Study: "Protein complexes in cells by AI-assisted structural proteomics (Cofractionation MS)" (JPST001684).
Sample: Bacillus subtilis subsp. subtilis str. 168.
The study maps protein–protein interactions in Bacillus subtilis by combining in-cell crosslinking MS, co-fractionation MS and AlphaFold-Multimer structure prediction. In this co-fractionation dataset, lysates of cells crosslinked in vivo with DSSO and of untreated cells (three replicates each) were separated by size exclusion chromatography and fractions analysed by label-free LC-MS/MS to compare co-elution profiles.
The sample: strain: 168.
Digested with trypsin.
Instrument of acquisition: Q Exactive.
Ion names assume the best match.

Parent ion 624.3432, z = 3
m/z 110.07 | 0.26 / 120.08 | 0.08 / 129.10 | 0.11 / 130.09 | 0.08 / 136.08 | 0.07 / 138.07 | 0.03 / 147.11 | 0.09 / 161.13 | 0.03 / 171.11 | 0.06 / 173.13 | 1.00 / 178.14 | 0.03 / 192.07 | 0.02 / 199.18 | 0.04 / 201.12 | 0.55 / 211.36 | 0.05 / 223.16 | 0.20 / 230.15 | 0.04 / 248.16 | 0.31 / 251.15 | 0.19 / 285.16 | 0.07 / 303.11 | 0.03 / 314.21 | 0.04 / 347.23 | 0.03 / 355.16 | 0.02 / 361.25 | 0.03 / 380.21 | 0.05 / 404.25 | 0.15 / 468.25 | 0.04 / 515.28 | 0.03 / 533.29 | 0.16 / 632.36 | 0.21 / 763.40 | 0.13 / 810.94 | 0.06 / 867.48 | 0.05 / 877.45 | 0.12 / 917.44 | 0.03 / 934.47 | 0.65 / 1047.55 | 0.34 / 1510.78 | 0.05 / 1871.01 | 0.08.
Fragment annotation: {"147.11": "y1", "248.16": "y2", "361.25": "y3", "810.94": "y14^2", "867.48": "y15^2", "251.15": "b2", "1510.78": "b13", "129.10": "y1-H2O", "130.09": "y1-NH3", "230.15": "y2-H2O", "515.28": "y9-NH3^2", "380.21": "b3-H2O", "223.16": "a2", "1871.01": "precursor", "110.07": "H immonium", "120.08": "F immonium"}
ID: HLFGQLEGDRFPLLTK
Chance of being right: 0.90
Modified residues: none; Monoisotopic mass: 1870.0101 Da; Mass error: -1.3 ppm; Share of listed intensity explained: 31%; Observed mass: 1870.008 Da